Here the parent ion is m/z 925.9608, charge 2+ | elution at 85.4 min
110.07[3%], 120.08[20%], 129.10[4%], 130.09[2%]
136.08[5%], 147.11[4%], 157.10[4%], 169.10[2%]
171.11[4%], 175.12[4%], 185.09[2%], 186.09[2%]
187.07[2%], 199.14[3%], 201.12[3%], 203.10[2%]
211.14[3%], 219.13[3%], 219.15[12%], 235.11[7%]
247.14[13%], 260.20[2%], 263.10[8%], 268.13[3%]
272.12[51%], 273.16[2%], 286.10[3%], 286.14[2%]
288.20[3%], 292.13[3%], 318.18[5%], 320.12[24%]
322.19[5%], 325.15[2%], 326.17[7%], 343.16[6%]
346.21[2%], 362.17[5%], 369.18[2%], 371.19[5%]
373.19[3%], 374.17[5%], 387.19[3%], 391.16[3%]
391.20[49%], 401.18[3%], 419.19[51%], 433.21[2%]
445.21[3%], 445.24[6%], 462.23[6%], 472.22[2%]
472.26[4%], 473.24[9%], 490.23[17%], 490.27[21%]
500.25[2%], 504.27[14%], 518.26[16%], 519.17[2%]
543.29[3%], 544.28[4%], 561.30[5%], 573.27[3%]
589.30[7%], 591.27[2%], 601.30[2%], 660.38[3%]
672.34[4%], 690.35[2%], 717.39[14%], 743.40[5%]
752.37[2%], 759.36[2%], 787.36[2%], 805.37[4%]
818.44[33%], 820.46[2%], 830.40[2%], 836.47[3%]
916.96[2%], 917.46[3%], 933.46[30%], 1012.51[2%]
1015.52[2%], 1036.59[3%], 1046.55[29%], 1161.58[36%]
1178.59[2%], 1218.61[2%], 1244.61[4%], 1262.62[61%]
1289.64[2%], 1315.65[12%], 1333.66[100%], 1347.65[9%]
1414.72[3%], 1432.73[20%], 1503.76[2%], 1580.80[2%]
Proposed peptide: VGDFVATDLDTGRPSTTV
Reliability: 0.99
PTMs: none; Calculated monoisotopic mass: 1849.9058 Da; Share of listed intensity explained: 80%; Protein match: Desmoglein-1 (DSG1, Q02413); Position in protein: 404-421; Taxon: Homo sapiens; Neutral mass: 1849.907 Da
Peak assignments: 219.13 y2, 504.27 y5, 717.39 y7, 818.44 y8, 933.46 y9, 1046.55 y10, 1161.58 y11, 1262.62 y12, 1333.66 y13, 1432.73 y14, 157.10 b2, 272.12 b3, 419.19 b4, 518.26 b5, 589.30 b6, 690.35 b7, 805.37 b8, 1347.65 b13, 201.12 y2-H2O, 1244.61 y12-H2O, 1315.65 y13-H2O, 1414.72 y14-H2O, 401.18 b4-H2O, 500.25 b5-H2O, 672.34 b7-H2O, 787.36 b8-H2O, 129.10 a2, 391.20 a4, 490.27 a5, 561.30 a6, 916.96 precursor-H2O^2, 171.11 VA internal, 185.09 PS internal, 203.10 TT internal, 219.15 FV-CO internal, 235.11 DF-CO internal, 247.14 FV internal, 263.10 DF internal, 268.13 PST-H2O internal, 286.14 PST internal, 318.18 FVA internal, 320.12 GDF internal, 362.17 DFV internal, 387.19 VATD internal, 433.21 DFVA internal, 120.08 F immonium, 917.46 precursor-H2O^2 iso1

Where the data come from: Sample: Homo sapiens. The sample: material: saliva; clinical group: healthy; fraction: 3. MS2 fragmentation method: HCD.